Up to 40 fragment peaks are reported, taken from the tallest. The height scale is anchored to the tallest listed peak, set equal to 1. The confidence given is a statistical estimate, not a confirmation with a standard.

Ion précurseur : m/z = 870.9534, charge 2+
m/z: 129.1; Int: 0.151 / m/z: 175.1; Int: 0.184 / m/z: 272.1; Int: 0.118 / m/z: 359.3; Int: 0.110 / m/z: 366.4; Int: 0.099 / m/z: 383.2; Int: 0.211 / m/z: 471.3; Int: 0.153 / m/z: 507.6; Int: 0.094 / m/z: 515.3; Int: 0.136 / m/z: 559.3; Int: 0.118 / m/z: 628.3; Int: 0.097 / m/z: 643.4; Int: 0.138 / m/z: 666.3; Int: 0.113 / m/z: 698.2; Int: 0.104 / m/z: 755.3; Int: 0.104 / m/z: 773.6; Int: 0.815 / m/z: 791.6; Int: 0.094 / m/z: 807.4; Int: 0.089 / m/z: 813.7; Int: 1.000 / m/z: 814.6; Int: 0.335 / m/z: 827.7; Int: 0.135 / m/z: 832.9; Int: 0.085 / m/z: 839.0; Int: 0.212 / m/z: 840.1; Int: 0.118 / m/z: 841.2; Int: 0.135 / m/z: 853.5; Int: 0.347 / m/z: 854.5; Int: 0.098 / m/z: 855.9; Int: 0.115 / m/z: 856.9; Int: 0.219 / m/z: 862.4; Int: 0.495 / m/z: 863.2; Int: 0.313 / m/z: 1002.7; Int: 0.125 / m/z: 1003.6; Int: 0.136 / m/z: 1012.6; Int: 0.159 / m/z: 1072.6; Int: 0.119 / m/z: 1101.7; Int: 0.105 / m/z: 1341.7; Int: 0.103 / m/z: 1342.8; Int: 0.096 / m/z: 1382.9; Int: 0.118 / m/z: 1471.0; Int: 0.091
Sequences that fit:
  DRSPLAVSSSAGAAAPQR | 99%
Chemical formula: C71H121N25O26 | Calculated monoisotopic mass: 1739.8915 Da | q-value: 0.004 | Precursor neutral mass: 1739.892 Da | Residues the ladder does not order: L5-A6, S8-A14, P16-Q17
Fragment ions:
y1 175.1
b2 272.1
b3 359.3
y3-NH3 383.2
y4 471.3
y14++ 643.4
y17++ 813.7
precursor-H2O++ 862.4
y11 1002.7
y12 1101.7
b15 1341.7
b15 M+1 1342.8
y15 1382.9

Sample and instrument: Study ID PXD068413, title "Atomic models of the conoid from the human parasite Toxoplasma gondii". The sample is from Toxoplasma gondii. Digestion of the proteins employed trypsin. Spectrometer: Orbitrap Eclipse. Fragments were measured at unit resolution, so match them within 0.5 m/z.